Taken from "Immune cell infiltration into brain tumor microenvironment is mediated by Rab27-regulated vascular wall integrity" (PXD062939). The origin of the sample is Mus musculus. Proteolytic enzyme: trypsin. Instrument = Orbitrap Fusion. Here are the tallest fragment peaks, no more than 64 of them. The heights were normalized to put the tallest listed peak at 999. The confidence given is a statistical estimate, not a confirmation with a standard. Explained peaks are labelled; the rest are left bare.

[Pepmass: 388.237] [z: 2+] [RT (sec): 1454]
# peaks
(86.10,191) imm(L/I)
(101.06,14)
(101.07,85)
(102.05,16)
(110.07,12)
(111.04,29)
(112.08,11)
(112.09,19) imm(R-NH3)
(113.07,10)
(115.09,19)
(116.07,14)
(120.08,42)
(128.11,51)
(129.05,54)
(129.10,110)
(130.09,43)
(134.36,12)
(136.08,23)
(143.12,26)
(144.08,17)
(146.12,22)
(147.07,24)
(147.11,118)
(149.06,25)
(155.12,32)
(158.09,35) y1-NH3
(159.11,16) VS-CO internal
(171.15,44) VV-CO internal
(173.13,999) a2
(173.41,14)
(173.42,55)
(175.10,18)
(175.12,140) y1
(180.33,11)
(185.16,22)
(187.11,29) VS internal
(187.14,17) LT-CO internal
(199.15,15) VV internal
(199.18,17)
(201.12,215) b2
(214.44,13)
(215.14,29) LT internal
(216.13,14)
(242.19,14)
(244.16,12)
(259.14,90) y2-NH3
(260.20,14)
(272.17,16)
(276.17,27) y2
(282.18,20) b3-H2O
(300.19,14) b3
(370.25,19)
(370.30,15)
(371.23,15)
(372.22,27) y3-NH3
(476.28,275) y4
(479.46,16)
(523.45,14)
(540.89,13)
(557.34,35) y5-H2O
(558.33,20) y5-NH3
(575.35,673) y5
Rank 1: TVVSLTR
Estimated probability: 0.70
Also possible: other, probability 0.30
Measured neutral mass: 774.459 Da